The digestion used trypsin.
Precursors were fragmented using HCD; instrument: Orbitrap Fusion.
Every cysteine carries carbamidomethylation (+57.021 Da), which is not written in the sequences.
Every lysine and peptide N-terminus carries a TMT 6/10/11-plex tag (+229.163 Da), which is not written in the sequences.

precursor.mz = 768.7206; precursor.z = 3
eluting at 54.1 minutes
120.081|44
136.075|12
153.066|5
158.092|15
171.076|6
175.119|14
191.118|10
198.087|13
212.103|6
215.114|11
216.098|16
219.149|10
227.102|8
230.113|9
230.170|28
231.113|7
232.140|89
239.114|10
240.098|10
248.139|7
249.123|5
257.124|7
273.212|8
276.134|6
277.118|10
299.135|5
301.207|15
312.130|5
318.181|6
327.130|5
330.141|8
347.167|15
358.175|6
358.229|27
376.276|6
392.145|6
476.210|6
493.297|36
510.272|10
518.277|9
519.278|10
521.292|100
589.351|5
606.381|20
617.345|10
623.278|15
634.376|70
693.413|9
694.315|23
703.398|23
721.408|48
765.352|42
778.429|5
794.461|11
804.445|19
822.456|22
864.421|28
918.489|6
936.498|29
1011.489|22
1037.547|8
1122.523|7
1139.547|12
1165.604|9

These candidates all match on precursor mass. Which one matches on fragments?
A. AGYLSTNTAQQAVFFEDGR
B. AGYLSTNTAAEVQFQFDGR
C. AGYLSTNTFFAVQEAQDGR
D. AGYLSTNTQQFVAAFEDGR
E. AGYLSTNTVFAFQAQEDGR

Answer: D
Matched b and y ions by option: 13 for A, 11 for B, 11 for C, 19 for D and 12 for E.

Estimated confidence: near certain, 99%
Fragment ions:
imm F 120.08
imm Y 136.08
y1-NH3 158.09
y1 175.12
int. TN-H2O 198.09
int. TQ-H2O 212.10
y2-NH3 215.11
int. TN 216.10
int. TQ 230.11
intact tag 230.17
y2 232.14
int. QF-CO 248.14
int. FE-CO 249.12
int. QQ 257.12
a1 273.21
int. QF 276.13
int. FE 277.12
b1 301.21
int. FVA 318.18
y3-NH3 330.14
y3 347.17
int. TQQ 358.18
b2 358.23
int. FED 392.15
y4 476.21
a3 493.30
b3 521.29
a4 606.38
y5 623.28
b4 634.38
a5 693.41
y6 694.32
b5-H2O 703.40
b5 721.41
y7 765.35
a6 794.46
b6-H2O 804.45
b6 822.46
y8 864.42
b7-H2O 918.49
b7 936.50
y9 1011.49
b8 1037.55
y10-NH3 1122.52
y10 1139.55
b9 1165.60